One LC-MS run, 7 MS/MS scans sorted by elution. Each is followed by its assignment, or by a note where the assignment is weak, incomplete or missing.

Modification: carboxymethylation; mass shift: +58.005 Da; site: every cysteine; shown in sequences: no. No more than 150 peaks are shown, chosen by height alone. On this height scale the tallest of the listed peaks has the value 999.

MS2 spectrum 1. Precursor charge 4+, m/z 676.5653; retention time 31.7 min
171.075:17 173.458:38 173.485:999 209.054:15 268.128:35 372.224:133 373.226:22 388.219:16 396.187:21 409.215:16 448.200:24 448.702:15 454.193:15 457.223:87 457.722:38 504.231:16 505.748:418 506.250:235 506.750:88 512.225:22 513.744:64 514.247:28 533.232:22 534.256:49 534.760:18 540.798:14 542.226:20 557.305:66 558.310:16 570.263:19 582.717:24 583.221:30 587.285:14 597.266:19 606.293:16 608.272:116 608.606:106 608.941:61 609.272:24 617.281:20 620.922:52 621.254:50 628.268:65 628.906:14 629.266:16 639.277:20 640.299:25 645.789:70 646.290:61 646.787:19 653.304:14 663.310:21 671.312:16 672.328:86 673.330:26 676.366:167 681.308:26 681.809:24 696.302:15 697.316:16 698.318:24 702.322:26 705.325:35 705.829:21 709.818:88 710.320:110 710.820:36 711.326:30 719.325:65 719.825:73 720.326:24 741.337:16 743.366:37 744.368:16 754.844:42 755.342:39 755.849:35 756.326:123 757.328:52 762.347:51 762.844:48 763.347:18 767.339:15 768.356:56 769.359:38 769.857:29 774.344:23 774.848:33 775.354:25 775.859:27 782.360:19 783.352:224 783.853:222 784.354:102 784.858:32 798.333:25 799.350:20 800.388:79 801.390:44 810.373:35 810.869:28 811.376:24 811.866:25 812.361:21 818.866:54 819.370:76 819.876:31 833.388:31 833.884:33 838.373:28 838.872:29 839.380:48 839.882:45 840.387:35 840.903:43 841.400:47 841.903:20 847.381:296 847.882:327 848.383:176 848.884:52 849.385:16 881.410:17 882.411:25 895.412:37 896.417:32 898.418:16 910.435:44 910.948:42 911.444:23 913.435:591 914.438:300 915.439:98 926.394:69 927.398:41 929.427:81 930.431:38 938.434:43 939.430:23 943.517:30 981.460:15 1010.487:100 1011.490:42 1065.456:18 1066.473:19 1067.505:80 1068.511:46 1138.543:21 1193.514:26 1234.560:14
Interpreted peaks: 1067.505 y8, 534.256 y8++, 1138.543 y9, 653.304 y16+++, 534.760 y8++ isotope, 1068.511 y8 isotope
Plausible peptides: {"DVMVGLMYPPPSYDAHELWHAM[Oxidation]K": "50%", "something else": "50%"}
Neutral mass: 2702.232 Da

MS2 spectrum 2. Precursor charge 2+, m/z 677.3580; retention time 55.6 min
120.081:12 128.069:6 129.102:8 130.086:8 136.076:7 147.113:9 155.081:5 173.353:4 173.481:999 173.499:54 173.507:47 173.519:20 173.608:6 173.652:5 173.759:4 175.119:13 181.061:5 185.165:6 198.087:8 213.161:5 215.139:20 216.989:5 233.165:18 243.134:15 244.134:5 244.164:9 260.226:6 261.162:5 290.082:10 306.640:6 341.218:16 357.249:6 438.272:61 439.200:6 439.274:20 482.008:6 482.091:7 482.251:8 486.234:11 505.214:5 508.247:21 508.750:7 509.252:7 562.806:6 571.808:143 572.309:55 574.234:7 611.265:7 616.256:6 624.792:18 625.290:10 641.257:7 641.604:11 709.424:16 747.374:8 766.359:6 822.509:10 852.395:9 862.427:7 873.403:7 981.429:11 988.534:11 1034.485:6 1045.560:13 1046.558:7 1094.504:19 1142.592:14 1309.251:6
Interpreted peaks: 147.113 y1, 244.164 y2, 341.218 y3, 438.272 y4, 709.424 y7, 822.509 y8, 243.134 b2, 129.102 y1-H2O, 130.086 y1-NH3, 215.139 a2, 439.274 y4 isotope
Plausible peptides: {"LECQISAIPPPK": "90%"}
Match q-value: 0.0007
Neutral mass: 1352.701 Da
Order not shown by the fragments: L1-E2, C3-Q4, S6-I8

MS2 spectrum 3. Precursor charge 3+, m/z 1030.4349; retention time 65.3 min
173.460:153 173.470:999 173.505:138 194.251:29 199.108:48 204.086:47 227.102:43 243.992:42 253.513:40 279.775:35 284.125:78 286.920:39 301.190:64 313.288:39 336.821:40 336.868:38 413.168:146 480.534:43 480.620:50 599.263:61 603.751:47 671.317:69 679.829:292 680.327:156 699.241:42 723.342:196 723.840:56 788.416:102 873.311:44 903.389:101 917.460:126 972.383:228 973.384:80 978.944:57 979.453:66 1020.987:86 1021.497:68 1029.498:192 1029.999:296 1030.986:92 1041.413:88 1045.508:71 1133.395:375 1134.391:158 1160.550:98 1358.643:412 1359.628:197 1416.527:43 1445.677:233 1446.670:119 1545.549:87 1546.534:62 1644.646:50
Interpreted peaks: 301.190 y3, 788.416 y8, 917.460 y9, 1045.508 y10, 1160.550 y11, 1358.643 y13, 679.829 y13++, 1445.677 y14, 723.342 y14++, 978.944 y19++, 873.311 b8, 972.383 b9, 1133.395 b10, 1416.527 b13, 1545.549 b14, 1644.646 b15, 671.317 y13-NH3++, 199.108 internal PT, 227.102 internal PE, 284.125 internal PEG, 413.168 internal PEGE, 680.327 y13++ isotope, 723.840 y14++ isotope, 973.384 b9 isotope, 979.453 y19++ isotope, 1134.391 b10 isotope, 1446.670 y14 isotope
Plausible peptides: {"VPAGECCPVCPEGEVSPTDQETTGVEGPK": "90%"}
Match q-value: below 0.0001
Neutral mass: 3088.283 Da
Order not shown by the fragments: V1-P8, P11-G13, P17-T18, T22-E26, G27-K29

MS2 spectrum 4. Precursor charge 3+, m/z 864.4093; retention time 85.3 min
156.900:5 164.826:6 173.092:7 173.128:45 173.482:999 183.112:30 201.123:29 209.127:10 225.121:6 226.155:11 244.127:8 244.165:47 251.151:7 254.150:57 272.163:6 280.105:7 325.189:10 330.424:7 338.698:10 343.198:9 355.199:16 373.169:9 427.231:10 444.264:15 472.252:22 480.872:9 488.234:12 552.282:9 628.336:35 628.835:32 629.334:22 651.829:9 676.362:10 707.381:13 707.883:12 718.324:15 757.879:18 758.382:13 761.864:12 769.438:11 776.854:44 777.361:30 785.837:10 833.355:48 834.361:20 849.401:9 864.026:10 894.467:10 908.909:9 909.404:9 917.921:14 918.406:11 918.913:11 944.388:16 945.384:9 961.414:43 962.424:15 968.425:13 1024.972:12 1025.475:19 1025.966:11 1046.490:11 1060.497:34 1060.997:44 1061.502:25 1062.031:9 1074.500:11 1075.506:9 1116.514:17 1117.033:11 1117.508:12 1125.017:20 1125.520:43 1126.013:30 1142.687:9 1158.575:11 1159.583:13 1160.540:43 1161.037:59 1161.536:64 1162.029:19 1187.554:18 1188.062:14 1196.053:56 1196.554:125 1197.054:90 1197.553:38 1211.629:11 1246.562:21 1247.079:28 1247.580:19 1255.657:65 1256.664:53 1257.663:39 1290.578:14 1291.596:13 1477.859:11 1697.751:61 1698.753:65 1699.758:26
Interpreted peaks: 244.165 y2, 488.234 y4, 718.324 y6, 833.355 y7, 961.414 y8, 1074.500 y9, 1290.578 y11, 1697.751 y14, 917.921 y15++, 968.425 y16++, 1024.972 y17++, 1060.497 y18++, 1125.017 y19++, 1160.540 y20++, 1196.053 y21++, 1246.562 y22++, 201.123 b2, 272.163 b3, 343.198 b4, 894.467 b9, 226.155 y2-H2O, 355.199 y3-H2O, 944.388 y8-NH3, 908.909 y15-H2O++, 1116.514 y19-NH3++, 1187.554 y21-NH3++, 183.112 b2-H2O, 254.150 b3-H2O, 325.189 b4-H2O, 173.128 a2, 244.127 internal TAA, 373.169 internal TAAE, 834.361 y7 isotope, 909.404 y15-H2O++ isotope, 945.384 y8-NH3 isotope, 962.424 y8 isotope, 1025.475 y17++ isotope, 1060.997 y18++ isotope, 1061.502 y18++ 2nd isotope, 1075.506 y9 isotope, 1125.520 y19++ isotope, 1126.013 y19++ 2nd isotope, 1161.037 y20++ isotope, 1161.536 y20++ 2nd isotope, 1162.029 y20++ 3rd isotope, 1188.062 y21-NH3++ isotope, 1196.554 y21++ isotope, 1197.054 y21++ 2nd isotope, 1197.553 y21++ 3rd isotope, 1698.753 y14 isotope, 1699.758 y14 2nd isotope
Plausible peptides: {"VTAAEALTHPYFESLQDTEDEPK": "99%"}
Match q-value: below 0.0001
Neutral mass: 2590.206 Da
Order not shown by the fragments: P10-F12, E13-S14, T18-E19, D20-E21, P22-K23

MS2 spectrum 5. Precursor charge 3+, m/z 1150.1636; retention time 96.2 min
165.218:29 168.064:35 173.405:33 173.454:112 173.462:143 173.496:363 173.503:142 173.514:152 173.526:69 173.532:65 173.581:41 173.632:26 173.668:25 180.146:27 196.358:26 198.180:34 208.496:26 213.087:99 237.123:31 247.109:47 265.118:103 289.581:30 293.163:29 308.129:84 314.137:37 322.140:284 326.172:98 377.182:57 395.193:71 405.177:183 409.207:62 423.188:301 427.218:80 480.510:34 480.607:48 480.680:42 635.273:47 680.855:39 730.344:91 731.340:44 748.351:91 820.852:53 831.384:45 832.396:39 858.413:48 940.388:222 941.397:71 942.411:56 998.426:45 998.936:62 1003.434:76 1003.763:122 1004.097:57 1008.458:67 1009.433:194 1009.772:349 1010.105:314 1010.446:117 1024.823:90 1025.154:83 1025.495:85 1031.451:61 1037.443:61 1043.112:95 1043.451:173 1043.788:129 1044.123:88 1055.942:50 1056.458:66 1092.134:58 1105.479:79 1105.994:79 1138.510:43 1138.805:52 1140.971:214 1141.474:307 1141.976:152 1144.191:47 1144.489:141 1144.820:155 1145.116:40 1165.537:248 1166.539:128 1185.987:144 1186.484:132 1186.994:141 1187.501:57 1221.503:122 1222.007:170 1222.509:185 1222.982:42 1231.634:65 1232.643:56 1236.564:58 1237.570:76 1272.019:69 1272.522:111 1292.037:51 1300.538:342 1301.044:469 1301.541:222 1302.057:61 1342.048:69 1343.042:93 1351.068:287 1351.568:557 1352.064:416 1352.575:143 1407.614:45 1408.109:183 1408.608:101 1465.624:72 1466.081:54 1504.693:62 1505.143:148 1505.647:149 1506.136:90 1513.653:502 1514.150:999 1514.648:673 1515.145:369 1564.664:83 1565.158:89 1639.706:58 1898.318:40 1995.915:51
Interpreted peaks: 308.129 y2, 940.388 y7, 1165.537 y9, 1236.564 y10, 1639.706 y13, 998.426 y16++, 1055.942 y17++, 1105.479 y18++, 1185.987 y19++, 1221.503 y20++, 1272.019 y21++, 1300.538 y22++, 1351.068 y23++, 1407.614 y24++, 1513.653 y26++, 1043.112 y27+++, 322.140 b3, 423.188 b4, 635.273 b6, 748.351 b7, 1292.037 y22-NH3++, 1342.048 y23-H2O++, 1505.143 y26-NH3++, 405.177 b4-H2O, 730.344 b7-H2O, 831.384 b8-H2O, 395.193 a4, 1144.489 precursor-NH3+++, 213.087 internal PD, 237.123 internal YT-CO, 247.109 internal YT-H2O, 265.118 internal YT, 314.137 internal TPD, 326.172 internal PDI, 427.218 internal TPDI, 941.397 y7 isotope, 998.936 y16++ isotope, 1043.451 y27+++ isotope, 1043.788 y27+++ 2nd isotope, 1044.123 y27+++ 3rd isotope, 1144.820 precursor-NH3+++ isotope, 1166.539 y9 isotope, 1186.484 y19++ isotope, 1186.994 y19++ 2nd isotope, 1187.501 y19++ 3rd isotope, 1222.007 y20++ isotope, 1222.509 y20++ 2nd isotope, 1237.570 y10 isotope, 1272.522 y21++ isotope, 1301.044 y22++ isotope, 1301.541 y22++ 2nd isotope, 1351.568 y23++ isotope, 1352.064 y23++ 2nd isotope, 1352.575 y23++ 3rd isotope, 1505.647 y26-NH3++ isotope, 1506.136 y26-NH3++ 2nd isotope, 1514.150 y26++ isotope, 1514.648 y26++ 2nd isotope, 1515.145 y26++ 3rd isotope
Plausible peptides: {"TGYTPDITGTACVDLNECNQAPKPCNFICK": "98%"}
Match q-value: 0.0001
Neutral mass: 3447.469 Da
Order not shown by the fragments: T1-Y3, P5-D6, L15-E17, C18-Q20, P22-K23, P24-I28, C29-K30

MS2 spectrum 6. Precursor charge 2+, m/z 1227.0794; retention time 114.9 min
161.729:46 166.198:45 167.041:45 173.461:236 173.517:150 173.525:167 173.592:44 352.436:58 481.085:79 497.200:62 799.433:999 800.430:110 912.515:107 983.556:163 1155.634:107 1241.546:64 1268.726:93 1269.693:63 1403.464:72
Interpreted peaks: 799.433 y7, 912.515 y8, 983.556 y9, 1155.634 y11, 1268.726 y12, 800.430 y7 isotope
Plausible peptides: {"ASCSDSEFTQALTAALPPESLTR": "60%", "something else": "40%"}
Neutral mass: 2452.144 Da

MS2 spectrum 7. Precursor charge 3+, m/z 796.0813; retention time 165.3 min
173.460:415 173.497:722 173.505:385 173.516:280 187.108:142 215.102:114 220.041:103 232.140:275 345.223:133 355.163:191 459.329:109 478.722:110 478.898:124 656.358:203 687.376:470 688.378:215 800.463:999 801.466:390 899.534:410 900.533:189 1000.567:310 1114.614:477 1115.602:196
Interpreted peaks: 232.140 y2, 345.223 y3, 687.376 y6, 800.463 y7, 899.534 y8, 1000.567 y9, 1114.614 y10, 215.102 b2, 656.358 b7, 355.163 b4-H2O, 187.108 a2, 688.378 y6 isotope, 801.466 y7 isotope, 900.533 y8 isotope
Plausible peptides: {"VDASVALVCDLQNTVINDLIGR": "90%"}
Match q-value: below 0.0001
Neutral mass: 2385.222 Da
Order not shown by the fragments: V1-D2, A3-L7, V8-Q12, N17-L19, G21-R22

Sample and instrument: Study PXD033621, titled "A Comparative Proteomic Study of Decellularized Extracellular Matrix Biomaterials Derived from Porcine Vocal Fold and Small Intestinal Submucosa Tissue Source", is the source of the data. Organism: Sus scrofa. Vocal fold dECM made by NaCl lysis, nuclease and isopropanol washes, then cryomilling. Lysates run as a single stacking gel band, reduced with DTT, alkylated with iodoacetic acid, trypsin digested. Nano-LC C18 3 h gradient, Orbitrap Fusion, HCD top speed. Sample conditions: material: vocal fold; treatment: decellularized. Digested with trypsin. Analysis was carried out on Orbitrap Fusion.